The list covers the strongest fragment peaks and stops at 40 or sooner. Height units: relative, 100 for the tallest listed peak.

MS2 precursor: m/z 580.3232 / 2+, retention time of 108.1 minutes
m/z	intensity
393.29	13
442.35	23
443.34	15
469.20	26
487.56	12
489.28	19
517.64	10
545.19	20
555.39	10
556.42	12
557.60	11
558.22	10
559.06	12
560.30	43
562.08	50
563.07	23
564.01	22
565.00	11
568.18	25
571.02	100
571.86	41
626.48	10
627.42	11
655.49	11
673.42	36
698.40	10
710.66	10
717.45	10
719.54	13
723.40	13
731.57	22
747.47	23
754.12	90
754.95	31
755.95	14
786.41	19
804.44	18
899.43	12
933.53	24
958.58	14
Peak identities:
y4: 489.28
y5: 560.30
y6: 673.42
y7: 804.44
b7: 786.41
b4-H2O: 469.20
parent-H2O 2+: 571.02
Candidate: ELLMLADNLK
Probability correct: 0.99
Mods: none | Formula: C51H90N12O16S | Precursor error: +0.0 ppm | Matched intensity: 29% | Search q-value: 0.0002

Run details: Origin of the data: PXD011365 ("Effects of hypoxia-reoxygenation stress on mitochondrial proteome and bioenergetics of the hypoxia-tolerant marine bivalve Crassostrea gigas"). Organism(s): Magallana gigas. Enzymatic digestion was performed using trypsin. Fragmentation = CID. Expect fragment mass errors of up to 0.5 m/z.